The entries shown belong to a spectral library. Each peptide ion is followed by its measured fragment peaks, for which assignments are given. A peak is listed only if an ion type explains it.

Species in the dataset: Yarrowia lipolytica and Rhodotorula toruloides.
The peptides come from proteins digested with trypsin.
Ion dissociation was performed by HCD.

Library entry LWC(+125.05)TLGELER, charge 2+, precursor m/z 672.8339
1231.58   0.08 <y9>; 1045.50   1.00 <y8>; 1027.49   0.03 <y8-H2O>; 817.44   0.30 <y7>; 742.36   0.01 <b5>; 716.40   0.14 <y6>; 714.37   0.01 <a5>; 663.83   0.02 <precursor-H2O++>; 629.28   0.02 <b4>; 616.29   0.05 <y9++>
611.27   0.02 <b4-H2O>; 607.78   0.04 <y9-NH3++>; 607.29   0.01 <y9-H2O++>; 603.31   0.27 <y5>; 546.29   0.02 <y4>; 528.23   0.04 <b3>; 523.25   0.02 <y8++>; 417.25   0.03 <y3>; 415.14   0.02 <int WC(+125.05)>; 304.16   0.01 <y2>
300.17   0.26 <b2>; 272.18   0.22 <a2>; 175.12   0.04 <y1>; 159.09   0.04 <imm. W>
Est. probability: 0.99